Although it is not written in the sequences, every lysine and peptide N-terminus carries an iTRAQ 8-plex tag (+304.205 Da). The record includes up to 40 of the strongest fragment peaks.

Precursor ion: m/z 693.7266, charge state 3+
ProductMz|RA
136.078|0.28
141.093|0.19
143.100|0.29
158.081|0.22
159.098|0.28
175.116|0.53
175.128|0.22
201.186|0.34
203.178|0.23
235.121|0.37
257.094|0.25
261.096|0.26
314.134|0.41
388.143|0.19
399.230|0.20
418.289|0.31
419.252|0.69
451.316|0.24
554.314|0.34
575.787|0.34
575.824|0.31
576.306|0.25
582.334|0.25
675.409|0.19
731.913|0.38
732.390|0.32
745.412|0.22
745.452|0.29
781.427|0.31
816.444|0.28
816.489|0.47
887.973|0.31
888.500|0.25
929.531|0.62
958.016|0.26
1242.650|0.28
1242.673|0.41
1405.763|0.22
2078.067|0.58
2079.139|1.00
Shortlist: {"NYVRPTDIAAGVMLVR": "99%"}
Modified residues: only the fixed ones
Theoretical neutral mass: 2078.1613 Da
Cleavages seen: 10 of 15
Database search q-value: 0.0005
Protein: fructose-bisphosphatase (TEU_11050, A0A097QWK2)
Location: 195-210
Protein's organism: Thermococcus eurythermalis
Stretches of unproven order: V3-R4, P5-D7, M13-V15
Matched peaks: 136.078 -> imm(Y), 175.116 -> y1, 314.134 -> int(PTD), 419.252 -> b1, 554.314 -> a2, 575.824 -> b7²⁺, 582.334 -> b2, 731.913 -> b11²⁺, 745.452 -> y7, 781.427 -> b12²⁺, 816.489 -> y8, 929.531 -> y9, 1242.673 -> y12, 1405.763 -> b10, 2079.139 -> precursor

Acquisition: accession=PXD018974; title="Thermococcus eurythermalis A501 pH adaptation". Species: Thermococcus eurythermalis. Sample conditions: strain: A501; material: cells; medium: Thermococcales rich medium; time: mid-exponential phase; mixed conditions: pH 4, pH 7 (control), pH 9; genome: CP008887-CP008888. Digestion: trypsin. The mass spectrometer used for acquisition was TripleTOF 5600.